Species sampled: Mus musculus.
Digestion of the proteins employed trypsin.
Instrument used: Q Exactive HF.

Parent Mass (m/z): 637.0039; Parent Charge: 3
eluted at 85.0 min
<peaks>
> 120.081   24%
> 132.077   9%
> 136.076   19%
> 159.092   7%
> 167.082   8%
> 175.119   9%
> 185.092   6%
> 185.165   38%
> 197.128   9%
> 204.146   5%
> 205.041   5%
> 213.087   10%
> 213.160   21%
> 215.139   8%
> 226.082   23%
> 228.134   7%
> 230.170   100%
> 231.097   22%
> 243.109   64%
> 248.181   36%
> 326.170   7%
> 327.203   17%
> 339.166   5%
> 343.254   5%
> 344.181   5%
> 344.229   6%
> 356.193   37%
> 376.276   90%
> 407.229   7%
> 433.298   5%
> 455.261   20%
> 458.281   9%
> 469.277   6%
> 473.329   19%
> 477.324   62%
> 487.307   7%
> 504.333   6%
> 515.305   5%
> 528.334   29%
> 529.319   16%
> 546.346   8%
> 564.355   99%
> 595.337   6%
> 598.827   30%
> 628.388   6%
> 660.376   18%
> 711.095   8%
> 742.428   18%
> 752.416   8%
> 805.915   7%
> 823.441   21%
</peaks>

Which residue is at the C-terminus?
That is lysine (K).

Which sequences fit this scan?
VINQILTEMDGMSTK(+229.16)
How sure: high

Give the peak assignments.
  376.28 y1+ +K(+229.16)
  477.32 y2+ +T
  564.36 y3+ +S
  752.42 y5+ +GM
  213.16 b2+ +VI
  327.20 b3+ +N
  455.26 b4+ +Q
  546.35 y3-H2O+
  185.17 a2+
  326.17 int. LTE-H2O
  344.18 int. LTE
  356.19 int. INQ
  469.28 int. INQI
  230.17 cleaved tag

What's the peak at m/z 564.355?
m/z: 564.355 | Ion: y3+ | Description: the last 3 residues (STK), charge 1+

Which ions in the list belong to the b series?
b2, b3 and b4.